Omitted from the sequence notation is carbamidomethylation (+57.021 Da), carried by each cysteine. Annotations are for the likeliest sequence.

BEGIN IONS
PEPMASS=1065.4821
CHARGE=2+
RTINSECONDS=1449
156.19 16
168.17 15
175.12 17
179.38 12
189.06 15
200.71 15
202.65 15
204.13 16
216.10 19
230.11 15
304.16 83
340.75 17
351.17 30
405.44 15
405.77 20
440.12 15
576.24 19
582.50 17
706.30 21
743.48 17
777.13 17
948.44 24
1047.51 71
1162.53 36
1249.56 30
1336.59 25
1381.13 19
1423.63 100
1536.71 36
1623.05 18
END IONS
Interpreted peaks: 175.12 y1; 304.16 y2; 706.30 y6; 948.44 y8; 1047.51 y9; 1162.53 y10; 1249.56 y11; 1336.59 y12; 1423.63 y13; 1536.71 y14; 216.10 b3; 576.24 b7-H2O
Suggested sequence: SAGYSGAISSSN[Deamidated]VNKTEGDER
How sure: 99%
Lower-ranked matches: -
Modified residues: deamidation on N12
Molecular formula: C85H136N26O38
Monoisotopic mass: 2128.9509 Da
Error: -0.6 ppm
Explained intensity: 61%
Bond coverage: 11 of 20
Source protein: Hypothetical lipoprotein (Fjoh_0823, A5FLQ8)
Species: Flavobacterium johnsoniae
Precursor neutral mass: 2128.950 Da
Order not shown by the fragments: S1-G3, Y4-A7, N14-K15, T16-D19

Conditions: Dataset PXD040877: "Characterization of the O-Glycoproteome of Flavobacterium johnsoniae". Organism of origin: Flavobacterium johnsoniae UW101. Experimental condition: strain: UW101; extract: SDS-PAGE gel bands, trypsin digest. Protease for the digest: trypsin. Spectra were acquired on Orbitrap Fusion Lumos.